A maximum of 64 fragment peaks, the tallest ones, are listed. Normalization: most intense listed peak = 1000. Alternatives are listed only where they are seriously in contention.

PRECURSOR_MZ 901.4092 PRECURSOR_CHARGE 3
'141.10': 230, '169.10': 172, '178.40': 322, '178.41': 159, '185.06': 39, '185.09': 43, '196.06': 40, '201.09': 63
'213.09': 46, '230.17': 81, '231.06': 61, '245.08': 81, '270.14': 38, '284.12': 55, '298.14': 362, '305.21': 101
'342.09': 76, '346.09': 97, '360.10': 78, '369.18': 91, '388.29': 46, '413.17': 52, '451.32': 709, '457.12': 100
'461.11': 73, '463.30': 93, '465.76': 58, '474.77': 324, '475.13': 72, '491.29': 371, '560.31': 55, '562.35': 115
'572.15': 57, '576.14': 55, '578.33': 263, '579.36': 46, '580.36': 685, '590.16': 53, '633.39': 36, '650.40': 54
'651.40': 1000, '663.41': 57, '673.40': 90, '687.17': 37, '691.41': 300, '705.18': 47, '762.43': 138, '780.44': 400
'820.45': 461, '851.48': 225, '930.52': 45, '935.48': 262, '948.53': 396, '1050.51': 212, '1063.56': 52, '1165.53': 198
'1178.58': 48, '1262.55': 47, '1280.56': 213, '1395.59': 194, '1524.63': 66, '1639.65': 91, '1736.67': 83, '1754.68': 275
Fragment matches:
ion	m/z
PA-CO internal	141.10
PA internal	169.10
DP-CO internal	185.09
AE internal	201.09
DP internal	213.09
DD internal	231.06
ED internal	245.08
DPA internal	284.12
PAE internal	298.14
tag ion	305.21
EDD-H2O internal	342.09
DDD internal	346.09
EDD internal	360.10
PAEA internal	369.18
DPAE internal	413.17
y1	451.32
DDDD internal	461.11
a1	463.30
y6-H2O^2	465.76
y6^2	474.77
EDDD internal	475.13
b1	491.29
b2-H2O	560.31
y2-H2O	562.35
b2	578.33
y2	580.36
y3-H2O	633.39
y3	651.40
a3	663.41
b3-H2O	673.40
b3	691.41
y4-H2O	762.43
y4	780.44
b4	820.45
y5	851.48
y6-H2O	930.52
b5	935.48
y6	948.53
b6	1050.51
y7	1063.56
b7	1165.53
y8	1178.58
b8-H2O	1262.55
b8	1280.56
b9	1395.59
b10	1524.63
b11	1639.65
b12-H2O	1736.67
b12	1754.68
Peptide call: [+304.2071]-WSLEDDDDDEDDPAEAEK[+304.2071] (confident)
Formula: C101[13C]14H170N22[15N]4O48; Monoisotopic mass: 2701.2012 Da; Precursor mass error: +1.7 ppm; Intensity explained: 89%; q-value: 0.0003; Taxon: Homo sapiens; Stretches of unproven order: none

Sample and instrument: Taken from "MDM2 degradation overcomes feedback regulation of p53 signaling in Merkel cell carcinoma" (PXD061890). Organism(s): Homo sapiens. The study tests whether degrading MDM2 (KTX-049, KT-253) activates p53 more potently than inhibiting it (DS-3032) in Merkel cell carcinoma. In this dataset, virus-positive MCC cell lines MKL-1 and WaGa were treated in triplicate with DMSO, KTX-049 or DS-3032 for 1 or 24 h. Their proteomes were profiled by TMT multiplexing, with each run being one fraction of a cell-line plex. The proteins underwent trypsin digestion. Instrument = Orbitrap Fusion Lumos; fragmentation = HCD.